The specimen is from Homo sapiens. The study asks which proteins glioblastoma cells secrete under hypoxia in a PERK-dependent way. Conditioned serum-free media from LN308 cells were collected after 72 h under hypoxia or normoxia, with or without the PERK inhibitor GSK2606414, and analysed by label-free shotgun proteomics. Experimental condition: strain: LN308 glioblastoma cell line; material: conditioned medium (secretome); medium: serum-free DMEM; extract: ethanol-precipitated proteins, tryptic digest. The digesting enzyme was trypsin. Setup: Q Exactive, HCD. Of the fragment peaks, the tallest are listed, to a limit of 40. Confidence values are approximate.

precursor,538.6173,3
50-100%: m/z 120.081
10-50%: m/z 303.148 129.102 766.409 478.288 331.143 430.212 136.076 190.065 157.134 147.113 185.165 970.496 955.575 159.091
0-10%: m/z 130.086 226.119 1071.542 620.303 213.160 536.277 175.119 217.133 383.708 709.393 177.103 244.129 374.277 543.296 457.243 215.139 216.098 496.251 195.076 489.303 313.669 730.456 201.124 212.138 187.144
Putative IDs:
  [+57.0215]-C[+57.0215]LVLTGFGGYDKVK [0.70]
Observed mass: 1612.830 Da
Identified fragments:
immonium F: 120.081
y1-H2O: 129.102
y1-NH3: 130.086
immonium Y: 136.076
y1: 147.113
internal LV-CO: 185.165
internal LT-CO: 187.144
a1: 190.065
internal LV: 213.160
internal LT: 215.139
internal DK: 244.129
a2: 303.148
b2: 331.143
y3: 374.277
y7++: 383.708
b3: 430.212
y8++: 457.243
y4: 489.303
y10++: 536.277
b4: 543.296
y6: 709.393
y7: 766.409
y9: 970.496
y10: 1071.542